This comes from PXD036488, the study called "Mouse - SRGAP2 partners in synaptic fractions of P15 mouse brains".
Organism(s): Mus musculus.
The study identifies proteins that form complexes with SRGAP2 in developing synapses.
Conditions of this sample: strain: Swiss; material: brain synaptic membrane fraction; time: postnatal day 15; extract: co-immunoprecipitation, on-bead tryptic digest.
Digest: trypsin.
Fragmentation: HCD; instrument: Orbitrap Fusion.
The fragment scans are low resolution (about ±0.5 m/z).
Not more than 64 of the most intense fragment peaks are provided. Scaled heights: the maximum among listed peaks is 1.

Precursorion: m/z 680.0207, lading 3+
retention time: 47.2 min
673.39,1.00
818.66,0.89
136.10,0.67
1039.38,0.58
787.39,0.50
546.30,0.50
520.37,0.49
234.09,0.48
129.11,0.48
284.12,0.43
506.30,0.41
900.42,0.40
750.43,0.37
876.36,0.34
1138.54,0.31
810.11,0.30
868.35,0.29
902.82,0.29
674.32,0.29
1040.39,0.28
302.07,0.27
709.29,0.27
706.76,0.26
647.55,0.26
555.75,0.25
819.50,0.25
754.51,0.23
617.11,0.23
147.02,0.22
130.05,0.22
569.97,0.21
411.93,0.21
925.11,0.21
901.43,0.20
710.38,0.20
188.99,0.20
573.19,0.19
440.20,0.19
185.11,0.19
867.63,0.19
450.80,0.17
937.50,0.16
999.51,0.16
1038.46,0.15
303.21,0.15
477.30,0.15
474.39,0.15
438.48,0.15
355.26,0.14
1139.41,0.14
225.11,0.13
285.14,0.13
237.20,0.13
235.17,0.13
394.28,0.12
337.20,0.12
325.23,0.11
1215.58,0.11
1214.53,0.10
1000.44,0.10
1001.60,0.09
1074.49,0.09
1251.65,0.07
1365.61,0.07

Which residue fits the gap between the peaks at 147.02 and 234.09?
The difference is 87.07, which corresponds to serine (S), residue mass 87.03.

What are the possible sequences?
  MGVGRLDM(+15.99)YVLNPVKDSK (probable)
  M(+15.99)GVGRLDMYVLNPVKDSK (outside chance)
Same sequence; the site is what is uncertain.

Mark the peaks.
147.02: y1; 234.09: y2; 477.30: y4; 673.39: y6; 337.20: y6(2+); 787.39: y7; 394.28: y7(2+); 900.42: y8; 450.80: y8(2+); 999.51: y9; 188.99: b2; 876.36: b8; 1039.38: b9; 520.37: b9(2+); 1138.54: b10; 569.97: b10(2+); 1251.65: b11; 1365.61: b12; 902.82: b16(2+); 129.11: y1-H2O; 937.50: b17-H2O(2+); 136.10: Y immonium; 674.32: y6 iso1; 901.43: y8 iso1; 1000.44: y9 iso1; 1040.39: b9 iso1; 1139.41: b10 iso1

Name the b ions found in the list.
b2, b8, b9, b10, b11, b12 and b16.

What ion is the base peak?
m/z 673.39 corresponds to y6, i.e. the last 6 residues (PVKDSK), charge 1+.

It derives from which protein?
Microtubule-associated protein 1A (Map1a, Q9QYR6), residues 193 to 210.